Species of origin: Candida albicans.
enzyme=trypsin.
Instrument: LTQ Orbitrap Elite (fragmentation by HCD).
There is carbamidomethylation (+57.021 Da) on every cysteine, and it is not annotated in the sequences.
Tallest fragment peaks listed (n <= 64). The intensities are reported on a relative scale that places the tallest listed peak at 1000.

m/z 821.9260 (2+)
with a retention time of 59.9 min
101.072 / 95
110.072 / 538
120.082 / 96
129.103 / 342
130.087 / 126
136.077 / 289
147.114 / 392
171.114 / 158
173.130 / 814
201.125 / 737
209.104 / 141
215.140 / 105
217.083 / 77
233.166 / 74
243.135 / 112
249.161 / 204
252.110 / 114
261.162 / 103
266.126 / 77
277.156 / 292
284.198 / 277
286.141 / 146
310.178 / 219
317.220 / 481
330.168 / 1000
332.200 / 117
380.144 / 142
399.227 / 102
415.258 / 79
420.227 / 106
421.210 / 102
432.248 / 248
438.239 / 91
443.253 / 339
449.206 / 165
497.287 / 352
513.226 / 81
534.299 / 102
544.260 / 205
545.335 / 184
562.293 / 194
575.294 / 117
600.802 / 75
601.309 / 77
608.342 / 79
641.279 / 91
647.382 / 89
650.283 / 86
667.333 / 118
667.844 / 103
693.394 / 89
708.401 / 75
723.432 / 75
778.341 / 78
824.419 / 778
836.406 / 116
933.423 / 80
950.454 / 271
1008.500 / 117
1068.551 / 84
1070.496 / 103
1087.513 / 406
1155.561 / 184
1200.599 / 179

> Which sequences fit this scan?
SIEIIHNFNHQYK
Confidence in the match: 0.99

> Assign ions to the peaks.
147.114 [y_1]; 310.178 [y_2]; 438.239 [y_3]; 575.294 [y_4]; 836.406 [y_6]; 950.454 [y_7]; 1087.513 [y_8]; 544.260 [y_8++]; 1200.599 [y_9]; 600.802 [y_9++]; 201.125 [b_2]; 330.168 [b_3]; 443.253 [b_4]; 693.394 [b_6]; 1068.551 [b_9]; 667.333 [b_11++]; 129.103 [y_1-H2O]; 130.087 [y_1-NH3]; 420.227 [y_3-H2O]; 421.210 [y_3-NH3]; 933.423 [y_7-NH3]; 1070.496 [y_8-NH3]; 173.130 [a_2]; 415.258 [a_4]; 215.140 [int. IE-CO]; 243.135 [int. IE]; 252.110 [int. HN]; 266.126 [int. HQ]; 513.226 [int. HNFN]; 101.072 [Q immonium]; 110.072 [H immonium]; 120.082 [F immonium]; 136.077 [Y immonium]; 601.309 [y_9++ M+1]

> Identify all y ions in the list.
y1, y2, y3, y4, y6, y7, y8 and y9.

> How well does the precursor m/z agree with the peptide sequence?
+6.8 ppm, based on a calculated m/z of 821.9204.

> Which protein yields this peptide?
Outer spore wall assembly protein SHE10 (CAALFM_CR05030WA, A0A1D8PSW7), residues 84 to 96.